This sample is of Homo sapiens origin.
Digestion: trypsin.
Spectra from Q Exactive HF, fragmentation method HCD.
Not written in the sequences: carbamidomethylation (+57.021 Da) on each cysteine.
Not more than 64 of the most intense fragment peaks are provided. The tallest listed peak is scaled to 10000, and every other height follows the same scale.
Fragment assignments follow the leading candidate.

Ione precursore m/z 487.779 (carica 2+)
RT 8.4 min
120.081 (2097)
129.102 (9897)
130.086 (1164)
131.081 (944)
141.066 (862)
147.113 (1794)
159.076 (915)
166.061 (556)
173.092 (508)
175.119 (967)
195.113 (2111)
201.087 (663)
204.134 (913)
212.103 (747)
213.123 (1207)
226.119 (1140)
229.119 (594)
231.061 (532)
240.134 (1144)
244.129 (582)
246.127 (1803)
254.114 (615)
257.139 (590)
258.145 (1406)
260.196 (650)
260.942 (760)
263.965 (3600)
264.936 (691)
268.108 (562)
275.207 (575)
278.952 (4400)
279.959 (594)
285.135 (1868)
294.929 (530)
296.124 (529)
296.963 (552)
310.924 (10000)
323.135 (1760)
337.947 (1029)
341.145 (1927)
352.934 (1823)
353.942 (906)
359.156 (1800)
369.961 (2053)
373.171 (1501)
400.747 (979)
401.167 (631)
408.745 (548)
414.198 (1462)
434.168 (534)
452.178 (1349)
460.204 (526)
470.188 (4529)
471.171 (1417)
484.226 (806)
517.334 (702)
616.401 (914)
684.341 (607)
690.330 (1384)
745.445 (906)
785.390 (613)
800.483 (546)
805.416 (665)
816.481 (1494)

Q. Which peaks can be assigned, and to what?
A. 147.113: y1; 275.207: y2; 517.334: y4; 616.401: y5; 745.445: y6; 816.481: y7; 408.745: y7++; 159.076: b2; 359.156: b4; 129.102: y1-H2O; 130.086: y1-NH3; 141.066: b2-H2O; 212.103: b3-H2O; 341.145: b4-H2O; 131.081: a2

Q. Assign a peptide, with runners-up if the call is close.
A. GTAEVELKK - firm, 99%

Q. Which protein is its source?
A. Pyruvate kinase PKM (PKM, P14618), residues 128 to 136.